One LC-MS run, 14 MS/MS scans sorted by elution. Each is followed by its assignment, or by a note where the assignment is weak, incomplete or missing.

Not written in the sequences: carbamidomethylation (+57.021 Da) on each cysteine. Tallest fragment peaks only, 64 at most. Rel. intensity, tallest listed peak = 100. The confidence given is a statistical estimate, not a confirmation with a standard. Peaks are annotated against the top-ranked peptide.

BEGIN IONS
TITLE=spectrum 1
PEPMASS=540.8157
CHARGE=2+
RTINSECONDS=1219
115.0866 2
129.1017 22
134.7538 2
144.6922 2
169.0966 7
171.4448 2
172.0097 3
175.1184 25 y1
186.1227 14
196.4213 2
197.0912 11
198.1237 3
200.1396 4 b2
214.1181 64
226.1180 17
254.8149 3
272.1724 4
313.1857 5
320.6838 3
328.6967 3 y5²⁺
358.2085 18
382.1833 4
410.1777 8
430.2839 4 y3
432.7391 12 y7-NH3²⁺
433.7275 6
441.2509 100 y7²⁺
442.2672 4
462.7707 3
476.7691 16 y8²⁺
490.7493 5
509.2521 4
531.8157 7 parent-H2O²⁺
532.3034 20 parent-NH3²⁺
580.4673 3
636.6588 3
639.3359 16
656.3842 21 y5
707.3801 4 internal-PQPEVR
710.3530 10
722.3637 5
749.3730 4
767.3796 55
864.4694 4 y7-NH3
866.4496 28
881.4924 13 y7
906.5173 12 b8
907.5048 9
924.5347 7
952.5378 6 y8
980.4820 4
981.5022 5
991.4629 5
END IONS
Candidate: KAPQPEVRR
Match probability: 0.98
Bond coverage: 5 of 8
Species: Homo sapiens
Measured neutral mass: 1079.617 Da
Looks chimeric with: VNVGAGSHPNK, 2+, precursor 540.28. Ions: b2 214.1181, b3 313.1857, y3 358.2085, y7 710.3530, y8 767.3796, y9 866.4496

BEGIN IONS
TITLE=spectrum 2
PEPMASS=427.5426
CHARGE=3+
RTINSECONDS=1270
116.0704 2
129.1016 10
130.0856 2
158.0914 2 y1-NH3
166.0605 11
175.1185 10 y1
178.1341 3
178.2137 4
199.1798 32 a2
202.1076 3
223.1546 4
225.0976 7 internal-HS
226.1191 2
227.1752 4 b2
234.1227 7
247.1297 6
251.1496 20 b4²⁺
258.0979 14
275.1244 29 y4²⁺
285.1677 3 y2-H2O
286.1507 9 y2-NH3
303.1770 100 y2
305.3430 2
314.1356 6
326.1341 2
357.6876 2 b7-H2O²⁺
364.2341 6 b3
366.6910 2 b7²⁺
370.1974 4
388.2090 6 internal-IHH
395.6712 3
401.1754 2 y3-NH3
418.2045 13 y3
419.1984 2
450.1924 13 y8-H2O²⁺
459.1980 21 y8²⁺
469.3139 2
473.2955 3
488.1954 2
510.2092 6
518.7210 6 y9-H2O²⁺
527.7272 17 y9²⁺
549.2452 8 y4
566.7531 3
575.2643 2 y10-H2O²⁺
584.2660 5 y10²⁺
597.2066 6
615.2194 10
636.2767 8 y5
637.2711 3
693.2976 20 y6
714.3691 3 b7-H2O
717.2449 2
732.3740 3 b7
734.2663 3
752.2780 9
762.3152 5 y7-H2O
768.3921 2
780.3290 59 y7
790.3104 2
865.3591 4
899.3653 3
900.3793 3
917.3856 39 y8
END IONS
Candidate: IIHHSGSMDQR
Match probability: 0.99
Bond coverage: 10 of 10
Species: Homo sapiens
Measured neutral mass: 1279.606 Da

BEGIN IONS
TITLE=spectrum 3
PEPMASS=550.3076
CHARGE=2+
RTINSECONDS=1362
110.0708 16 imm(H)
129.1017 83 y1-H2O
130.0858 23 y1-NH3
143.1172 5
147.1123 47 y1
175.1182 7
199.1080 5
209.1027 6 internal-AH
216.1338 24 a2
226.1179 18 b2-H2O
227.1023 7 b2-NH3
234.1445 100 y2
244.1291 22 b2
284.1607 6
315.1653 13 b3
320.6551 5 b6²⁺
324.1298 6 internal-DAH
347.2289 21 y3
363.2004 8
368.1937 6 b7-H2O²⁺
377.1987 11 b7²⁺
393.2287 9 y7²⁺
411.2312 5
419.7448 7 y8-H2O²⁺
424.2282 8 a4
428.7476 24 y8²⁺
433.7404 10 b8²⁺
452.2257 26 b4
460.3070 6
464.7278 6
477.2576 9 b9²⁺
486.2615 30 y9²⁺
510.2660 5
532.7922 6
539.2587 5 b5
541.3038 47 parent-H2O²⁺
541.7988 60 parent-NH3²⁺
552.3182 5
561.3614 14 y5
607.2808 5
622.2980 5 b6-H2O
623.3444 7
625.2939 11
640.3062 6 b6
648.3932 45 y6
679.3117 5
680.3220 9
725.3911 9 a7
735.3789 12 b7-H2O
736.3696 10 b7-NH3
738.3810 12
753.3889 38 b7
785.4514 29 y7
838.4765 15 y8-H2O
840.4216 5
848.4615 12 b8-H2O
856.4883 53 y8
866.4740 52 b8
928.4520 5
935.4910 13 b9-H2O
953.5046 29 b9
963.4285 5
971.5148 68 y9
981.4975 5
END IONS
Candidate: KDAHSTLLSK
Match probability: 0.99
Bond coverage: 9 of 9
Species: Homo sapiens
Measured neutral mass: 1098.601 Da

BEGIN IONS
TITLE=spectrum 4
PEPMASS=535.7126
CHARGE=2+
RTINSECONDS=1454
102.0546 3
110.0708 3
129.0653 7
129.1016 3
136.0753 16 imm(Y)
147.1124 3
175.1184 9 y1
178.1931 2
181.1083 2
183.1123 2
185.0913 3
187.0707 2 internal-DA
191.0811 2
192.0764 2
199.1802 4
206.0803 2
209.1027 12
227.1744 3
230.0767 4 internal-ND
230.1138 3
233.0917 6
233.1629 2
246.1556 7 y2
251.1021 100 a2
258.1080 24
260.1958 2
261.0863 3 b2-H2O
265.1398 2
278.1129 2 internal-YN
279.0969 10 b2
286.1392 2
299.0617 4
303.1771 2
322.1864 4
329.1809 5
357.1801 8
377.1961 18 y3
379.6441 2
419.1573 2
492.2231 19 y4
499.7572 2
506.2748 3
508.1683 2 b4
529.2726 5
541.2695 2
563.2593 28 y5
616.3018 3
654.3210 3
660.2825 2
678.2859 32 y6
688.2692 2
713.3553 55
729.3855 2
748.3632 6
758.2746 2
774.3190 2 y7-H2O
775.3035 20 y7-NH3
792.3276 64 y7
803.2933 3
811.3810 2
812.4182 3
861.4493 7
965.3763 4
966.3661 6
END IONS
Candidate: DYNDADMAR
Match probability: 0.99
Bond coverage: 7 of 8
Species: Homo sapiens
Measured neutral mass: 1069.411 Da

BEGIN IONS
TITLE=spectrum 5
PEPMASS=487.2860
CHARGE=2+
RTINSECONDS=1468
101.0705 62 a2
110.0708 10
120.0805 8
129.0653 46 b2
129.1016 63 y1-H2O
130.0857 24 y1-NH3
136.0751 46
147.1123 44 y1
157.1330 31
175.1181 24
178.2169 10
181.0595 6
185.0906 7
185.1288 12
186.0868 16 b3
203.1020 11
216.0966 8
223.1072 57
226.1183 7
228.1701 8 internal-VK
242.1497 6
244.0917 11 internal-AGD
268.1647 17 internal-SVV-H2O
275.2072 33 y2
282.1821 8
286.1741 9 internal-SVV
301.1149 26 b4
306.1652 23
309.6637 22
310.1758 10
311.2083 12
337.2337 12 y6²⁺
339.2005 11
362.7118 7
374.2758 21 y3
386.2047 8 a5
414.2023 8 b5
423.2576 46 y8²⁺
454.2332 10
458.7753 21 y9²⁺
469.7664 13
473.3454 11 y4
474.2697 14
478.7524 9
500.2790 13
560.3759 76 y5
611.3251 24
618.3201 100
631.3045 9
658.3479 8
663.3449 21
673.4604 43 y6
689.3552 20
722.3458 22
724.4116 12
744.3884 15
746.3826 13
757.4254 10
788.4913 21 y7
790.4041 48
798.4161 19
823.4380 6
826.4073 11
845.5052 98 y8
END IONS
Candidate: GAGDLSVVKK
Match probability: 0.99
Bond coverage: 9 of 9
Species: Homo sapiens
Measured neutral mass: 972.557 Da

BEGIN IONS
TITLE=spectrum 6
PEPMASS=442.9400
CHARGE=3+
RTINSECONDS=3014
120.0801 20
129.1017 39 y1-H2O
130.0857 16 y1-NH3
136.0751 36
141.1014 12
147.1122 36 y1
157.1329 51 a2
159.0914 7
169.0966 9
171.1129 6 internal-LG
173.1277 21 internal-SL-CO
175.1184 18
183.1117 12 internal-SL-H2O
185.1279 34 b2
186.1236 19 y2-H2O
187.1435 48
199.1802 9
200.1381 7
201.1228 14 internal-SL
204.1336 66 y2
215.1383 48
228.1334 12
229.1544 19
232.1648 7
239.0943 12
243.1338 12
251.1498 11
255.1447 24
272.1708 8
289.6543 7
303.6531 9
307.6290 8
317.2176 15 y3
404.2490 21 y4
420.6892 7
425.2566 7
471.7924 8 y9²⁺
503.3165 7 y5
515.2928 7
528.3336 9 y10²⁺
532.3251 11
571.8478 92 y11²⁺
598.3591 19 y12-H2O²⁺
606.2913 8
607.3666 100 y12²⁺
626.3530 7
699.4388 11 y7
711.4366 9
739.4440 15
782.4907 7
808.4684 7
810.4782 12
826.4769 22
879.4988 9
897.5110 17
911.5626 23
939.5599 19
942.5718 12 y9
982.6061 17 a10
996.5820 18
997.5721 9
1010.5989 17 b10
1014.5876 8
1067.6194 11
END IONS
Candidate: IASLSRPVVSLGK
Match probability: 0.99
Bond coverage: 10 of 12
Species: Homo sapiens
Measured neutral mass: 1325.798 Da

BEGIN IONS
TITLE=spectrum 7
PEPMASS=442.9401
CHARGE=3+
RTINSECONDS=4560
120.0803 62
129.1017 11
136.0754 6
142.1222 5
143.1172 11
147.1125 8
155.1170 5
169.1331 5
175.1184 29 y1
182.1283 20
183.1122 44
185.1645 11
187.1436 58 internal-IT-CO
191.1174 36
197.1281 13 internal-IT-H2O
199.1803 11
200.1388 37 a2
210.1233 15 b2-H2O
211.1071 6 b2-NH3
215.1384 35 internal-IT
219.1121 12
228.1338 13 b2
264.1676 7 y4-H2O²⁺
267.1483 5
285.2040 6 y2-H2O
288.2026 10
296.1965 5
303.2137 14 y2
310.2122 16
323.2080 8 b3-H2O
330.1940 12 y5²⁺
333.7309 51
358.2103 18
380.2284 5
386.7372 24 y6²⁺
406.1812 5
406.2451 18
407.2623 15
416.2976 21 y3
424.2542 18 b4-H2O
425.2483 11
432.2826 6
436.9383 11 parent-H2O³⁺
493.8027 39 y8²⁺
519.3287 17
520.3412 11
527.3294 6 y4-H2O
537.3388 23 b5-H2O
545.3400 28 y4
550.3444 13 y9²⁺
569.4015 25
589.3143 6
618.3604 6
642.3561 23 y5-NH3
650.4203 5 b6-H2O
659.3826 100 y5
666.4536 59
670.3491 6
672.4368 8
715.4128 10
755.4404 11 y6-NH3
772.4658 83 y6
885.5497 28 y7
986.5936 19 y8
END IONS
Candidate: QVITLLNELKR
Match probability: 0.99
Bond coverage: 9 of 10
Species: Homo sapiens
Measured neutral mass: 1325.798 Da

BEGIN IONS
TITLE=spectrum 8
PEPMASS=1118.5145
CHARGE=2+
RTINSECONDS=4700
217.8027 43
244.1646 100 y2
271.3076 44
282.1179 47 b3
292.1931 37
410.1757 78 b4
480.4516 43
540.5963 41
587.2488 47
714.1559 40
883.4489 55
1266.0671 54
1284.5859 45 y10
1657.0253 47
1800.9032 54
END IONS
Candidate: GSHQISLDNPDYQQDFFPK
Match probability: 0.60
Other possibilities: something else (0.40)
Measured neutral mass: 2235.014 Da

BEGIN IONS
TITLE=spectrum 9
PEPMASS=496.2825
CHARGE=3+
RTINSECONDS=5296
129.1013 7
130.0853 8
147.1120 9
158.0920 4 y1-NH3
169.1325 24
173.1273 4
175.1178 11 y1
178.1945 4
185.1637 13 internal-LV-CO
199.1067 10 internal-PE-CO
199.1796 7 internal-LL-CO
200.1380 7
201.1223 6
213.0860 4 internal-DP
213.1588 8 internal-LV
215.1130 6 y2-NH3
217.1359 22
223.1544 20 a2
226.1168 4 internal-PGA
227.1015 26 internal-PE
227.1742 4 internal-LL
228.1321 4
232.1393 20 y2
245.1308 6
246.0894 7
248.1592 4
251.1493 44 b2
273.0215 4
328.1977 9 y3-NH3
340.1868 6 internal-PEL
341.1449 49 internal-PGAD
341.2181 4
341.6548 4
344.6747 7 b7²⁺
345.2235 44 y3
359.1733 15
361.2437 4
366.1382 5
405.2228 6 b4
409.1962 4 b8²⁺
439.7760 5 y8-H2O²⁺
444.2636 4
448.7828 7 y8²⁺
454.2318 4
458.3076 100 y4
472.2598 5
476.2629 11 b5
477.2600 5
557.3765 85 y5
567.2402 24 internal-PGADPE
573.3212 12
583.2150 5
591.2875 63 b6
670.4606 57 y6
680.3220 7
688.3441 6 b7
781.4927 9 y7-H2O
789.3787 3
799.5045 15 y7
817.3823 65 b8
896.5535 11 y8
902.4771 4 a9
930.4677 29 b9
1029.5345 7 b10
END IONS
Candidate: HLPGADPELVLLGR
Match probability: 0.99
Bond coverage: 11 of 13
Species: Homo sapiens
Measured neutral mass: 1485.826 Da

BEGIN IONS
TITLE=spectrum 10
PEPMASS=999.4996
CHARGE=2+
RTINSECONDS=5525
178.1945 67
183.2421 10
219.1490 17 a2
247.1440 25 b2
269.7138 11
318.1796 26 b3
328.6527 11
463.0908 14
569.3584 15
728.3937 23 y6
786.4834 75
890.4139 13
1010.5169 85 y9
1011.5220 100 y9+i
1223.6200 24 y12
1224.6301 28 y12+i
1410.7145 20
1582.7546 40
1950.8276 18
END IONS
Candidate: FVAVGDWGGVPNAPFHTAR
Match probability: 0.90
Bond coverage: 5 of 18
Species: Homo sapiens
Measured neutral mass: 1996.985 Da

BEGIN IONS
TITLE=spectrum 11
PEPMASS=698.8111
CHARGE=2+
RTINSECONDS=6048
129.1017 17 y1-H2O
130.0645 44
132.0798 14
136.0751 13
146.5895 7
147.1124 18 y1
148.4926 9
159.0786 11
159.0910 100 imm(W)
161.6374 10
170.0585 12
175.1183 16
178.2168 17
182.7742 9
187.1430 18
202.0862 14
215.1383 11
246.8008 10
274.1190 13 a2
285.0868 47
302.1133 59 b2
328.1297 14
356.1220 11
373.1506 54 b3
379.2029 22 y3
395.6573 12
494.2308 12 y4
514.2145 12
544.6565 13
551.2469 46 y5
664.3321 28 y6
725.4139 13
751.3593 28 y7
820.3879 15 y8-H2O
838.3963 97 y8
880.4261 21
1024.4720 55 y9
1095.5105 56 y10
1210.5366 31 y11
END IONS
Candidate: WDAWSSLGDMTK
Match probability: 0.99
Bond coverage: 10 of 11
Species: Homo sapiens
Measured neutral mass: 1395.608 Da

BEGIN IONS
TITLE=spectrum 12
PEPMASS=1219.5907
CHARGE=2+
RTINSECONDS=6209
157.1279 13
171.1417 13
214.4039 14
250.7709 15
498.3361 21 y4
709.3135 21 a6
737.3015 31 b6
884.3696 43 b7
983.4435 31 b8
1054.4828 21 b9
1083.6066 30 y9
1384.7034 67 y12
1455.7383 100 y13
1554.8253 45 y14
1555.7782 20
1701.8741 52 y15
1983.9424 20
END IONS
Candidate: MTFYGHFVAGEDQESIQPLLR
Match probability: 0.90
Bond coverage: 6 of 20
Species: Homo sapiens
Measured neutral mass: 2437.167 Da

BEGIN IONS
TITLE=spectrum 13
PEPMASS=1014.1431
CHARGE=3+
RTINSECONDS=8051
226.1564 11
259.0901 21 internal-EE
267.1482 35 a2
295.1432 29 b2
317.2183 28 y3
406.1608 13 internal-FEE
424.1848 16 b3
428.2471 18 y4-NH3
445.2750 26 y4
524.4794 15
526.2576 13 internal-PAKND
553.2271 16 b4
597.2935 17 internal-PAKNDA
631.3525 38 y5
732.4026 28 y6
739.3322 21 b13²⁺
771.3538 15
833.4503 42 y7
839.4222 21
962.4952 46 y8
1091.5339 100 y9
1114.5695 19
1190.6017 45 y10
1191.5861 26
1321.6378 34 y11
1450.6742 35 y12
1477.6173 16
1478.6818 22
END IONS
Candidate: FFEEVNDPAKNDALEMVEETTWQGLK
Match probability: 0.99
Bond coverage: 14 of 25
Species: Homo sapiens
Measured neutral mass: 3039.407 Da

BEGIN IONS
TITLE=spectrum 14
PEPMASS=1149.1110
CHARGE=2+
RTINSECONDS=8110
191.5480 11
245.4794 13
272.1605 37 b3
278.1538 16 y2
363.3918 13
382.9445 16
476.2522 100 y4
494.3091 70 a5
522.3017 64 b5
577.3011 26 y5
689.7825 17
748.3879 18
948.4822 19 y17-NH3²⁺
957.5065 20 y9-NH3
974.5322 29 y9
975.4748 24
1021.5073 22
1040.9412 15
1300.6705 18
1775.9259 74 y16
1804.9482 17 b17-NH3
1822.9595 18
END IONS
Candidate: GITLHPELFSIDNGLLTPTMK
Match probability: 0.90
Bond coverage: 6 of 20
Species: Homo sapiens
Measured neutral mass: 2296.207 Da

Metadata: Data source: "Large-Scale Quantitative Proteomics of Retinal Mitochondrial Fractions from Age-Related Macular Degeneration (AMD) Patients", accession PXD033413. Sample source (organism): Homo sapiens. Recorded for this sample: material: retinal pigment epithelium, organelle-enriched fraction; clinical group: early AMD (Minnesota Grading System stage 2). The protease here was trypsin. Measured on Orbitrap Fusion Lumos.